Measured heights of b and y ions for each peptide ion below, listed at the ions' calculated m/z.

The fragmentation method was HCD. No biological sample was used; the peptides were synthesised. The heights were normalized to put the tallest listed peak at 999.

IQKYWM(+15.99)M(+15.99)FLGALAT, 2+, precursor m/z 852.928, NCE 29
BEGIN PEAKS
[120.07,173] = y1
[191.10,302] = y2
[242.15,999] = b2
[304.19,123] = y3
[370.24,81] = b3
[432.25,45] = y5
[507.23,66] = b7 2+
[533.31,188] = b4
[580.77,583] = b8 2+
[637.31,294] = b9 2+
[665.82,875] = b10 2+
[701.34,948] = b11 2+
[719.39,111] = b5
[757.88,163] = b12 2+
[793.40,95] = b13 2+
[796.39,64] = y13 2+
[866.42,123] = b6
[1013.46,104] = b7
[1160.53,421] = b8
[1273.61,406] = b9
[1330.63,84] = b10
[1401.67,575] = b11
[1463.71,57] = y12
[1514.75,100] = b12
END PEAKS

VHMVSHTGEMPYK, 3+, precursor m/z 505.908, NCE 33
BEGIN PEAKS
[147.11,526] = y1
[237.13,999] = b2
[310.18,179] = y2
[346.17,126] = b6 2+
[368.18,219] = b3
[396.69,41] = b7 2+
[407.23,529] = y3
[413.19,22] = y7 2+
[425.21,32] = b8 2+
[481.72,175] = y8 2+
[489.73,448] = b9 2+
[525.24,180] = y9 2+
[538.27,187] = y4
[554.28,85] = b5
[555.25,200] = b10 2+
[574.77,109] = y10 2+
[603.77,42] = b11 2+
[640.29,424] = y11 2+
[667.31,55] = y5
[691.33,32] = b6
[708.82,72] = y12 2+
[724.33,386] = y6
[792.38,18] = b7
[825.38,421] = y7
[962.44,53] = y8
[978.45,70] = b9
[1049.47,137] = y9
[1109.49,44] = b10
[1148.54,55] = y10
END PEAKS

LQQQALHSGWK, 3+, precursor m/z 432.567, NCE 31
BEGIN PEAKS
[147.11,999] = y1
[242.15,591] = b2
[307.66,238] = y5 2+
[333.19,150] = y2
[390.21,189] = y3
[399.72,239] = y7 2+
[463.75,98] = y8 2+
[477.25,767] = y4
[482.25,260] = b9 2+
[527.78,113] = y9 2+
[614.30,870] = y5
[727.39,404] = y6
[798.43,538] = y7
[926.48,126] = y8
END PEAKS

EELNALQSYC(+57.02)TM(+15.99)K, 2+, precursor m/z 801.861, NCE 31
BEGIN PEAKS
[147.11,219] = y1
[259.09,831] = b2
[294.15,184] = y2
[372.18,178] = b3
[395.20,321] = y3
[555.23,372] = y4
[557.26,431] = b5
[718.29,308] = y5
[805.32,774] = y6
[933.38,999] = y7
[1046.46,910] = y8
[1117.50,534] = y9
[1231.54,380] = y10
END PEAKS

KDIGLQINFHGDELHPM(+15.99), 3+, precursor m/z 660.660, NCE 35
BEGIN PEAKS
[166.05,180] = y1
[244.13,144] = b2
[263.11,999] = y2
[357.21,77] = b3
[400.16,69] = y3
[414.23,28] = b4
[476.20,73] = y8 2+
[513.25,17] = y4
[527.32,57] = b5
[549.74,21] = y9 2+
[606.76,32] = y10 2+
[642.29,30] = y5
[655.38,48] = b6
[663.30,34] = y11 2+
[669.84,51] = b12 2+
[734.36,81] = b13 2+
[768.46,30] = b7
[790.91,52] = b14 2+
[812.38,58] = y14 2+
[814.34,166] = y7
[868.92,35] = y15 2+
[882.50,41] = b8
[926.44,25] = y16 2+
[951.40,90] = y8
[1029.57,49] = b9
[1098.47,29] = y9
[1212.51,50] = y10
END PEAKS

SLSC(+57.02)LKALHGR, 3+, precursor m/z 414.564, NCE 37
BEGIN PEAKS
[175.12,615] = y1
[185.10,63] = y3 2+
[201.12,245] = b2
[232.14,275] = y2
[277.16,17] = y5 2+
[341.21,133] = y6 2+
[369.20,364] = y3
[397.75,49] = y7 2+
[477.77,69] = y8 2+
[482.28,392] = y4
[521.28,156] = y9 2+
[553.32,999] = y5
[681.42,674] = y6
[794.50,320] = y7
END PEAKS

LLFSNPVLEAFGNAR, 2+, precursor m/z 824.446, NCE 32
BEGIN PEAKS
[175.12,23] = y1
[227.18,284] = b2
[246.16,16] = y2
[360.20,13] = y3
[374.24,67] = b3
[417.22,94] = y4
[461.28,25] = b4
[537.29,102] = y10 2+
[564.29,102] = y5
[575.32,29] = b5
[594.31,13] = y11 2+
[635.33,201] = y6
[672.37,7] = b6
[711.36,8] = y13 2+
[764.37,254] = y7
[767.90,2] = y14 2+
[771.44,12] = b7
[877.45,294] = y8
[884.52,2] = b8
[976.52,96] = y9
[1013.57,3] = b9
[1073.57,999] = y10
[1187.62,137] = y11
[1274.65,188] = y12
[1421.72,105] = y13
[1534.80,3] = y14
END PEAKS

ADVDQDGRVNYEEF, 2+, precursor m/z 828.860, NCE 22
BEGIN PEAKS
[166.09,258] = y1
[187.07,82] = b2
[286.14,142] = b3
[295.13,350] = y2
[401.17,175] = b4
[424.17,228] = y3
[478.73,8] = b9 2+
[478.73,8] = y7 2+
[529.23,117] = b5
[535.75,110] = b10 2+
[587.23,154] = y4
[617.28,243] = b11 2+
[628.78,28] = y10 2+
[644.25,112] = b6
[681.80,564] = b12 2+
[686.29,44] = y11 2+
[701.27,103] = b7
[701.28,103] = y5
[735.83,105] = y12 2+
[746.32,999] = b13 2+
[793.34,9] = y13 2+
[800.35,53] = y6
[857.37,204] = b8
[956.44,320] = b9
[956.45,320] = y7
[1013.47,123] = y8
[1070.49,350] = b10
[1128.50,177] = y9
[1233.55,347] = b11
[1256.55,76] = y10
[1362.59,432] = b12
[1371.58,112] = y11
[1470.65,7] = y12
[1491.63,54] = b13
END PEAKS

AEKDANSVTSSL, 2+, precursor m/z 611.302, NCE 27
BEGIN PEAKS
[132.10,259] = y1
[201.09,156] = b2
[219.13,999] = y2
[306.17,415] = y3
[329.18,31] = b3
[358.66,50] = b7 2+
[407.21,425] = y4
[408.20,180] = b8 2+
[444.21,98] = b4
[458.72,389] = b9 2+
[502.24,53] = b10 2+
[506.28,56] = y5
[515.25,151] = b5
[545.75,37] = b11 2+
[575.78,20] = y11 2+
[629.29,218] = b6
[707.36,20] = y7
[716.32,283] = b7
[815.39,703] = b8
[916.44,595] = b9
[1003.47,378] = b10
[1021.52,188] = y10
[1090.50,142] = b11
END PEAKS

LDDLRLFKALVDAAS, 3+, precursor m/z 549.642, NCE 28
BEGIN PEAKS
[106.05,999] = y1
[177.09,284] = y2
[229.12,136] = b2
[248.12,14] = y3
[344.15,79] = b3
[363.15,8] = y4
[457.23,25] = b4
[501.29,38] = b8 2+
[536.81,122] = b9 2+
[593.35,95] = b10 2+
[613.33,102] = b5
[642.89,140] = b11 2+
[652.39,28] = y12 2+
[700.40,540] = b12 2+
[709.90,66] = y13 2+
[726.41,94] = b6
[735.92,733] = b13 2+
[767.42,61] = y14 2+
[771.44,226] = b14 2+
[873.48,318] = b7
[1001.58,55] = b8
[1072.61,79] = b9
[1185.70,21] = b10
[1284.77,9] = b11
END PEAKS

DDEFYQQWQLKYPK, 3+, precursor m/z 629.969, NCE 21
BEGIN PEAKS
[147.11,75] = y1
[231.06,456] = b2
[244.17,30] = y2
[360.10,420] = b3
[407.23,25] = y3
[481.78,29] = y7 2+
[507.17,159] = b4
[545.81,140] = y8 2+
[609.84,287] = y9 2+
[670.24,64] = b5
[691.37,971] = y10 2+
[764.90,999] = y11 2+
[829.42,839] = y12 2+
[886.94,32] = y13 2+
END PEAKS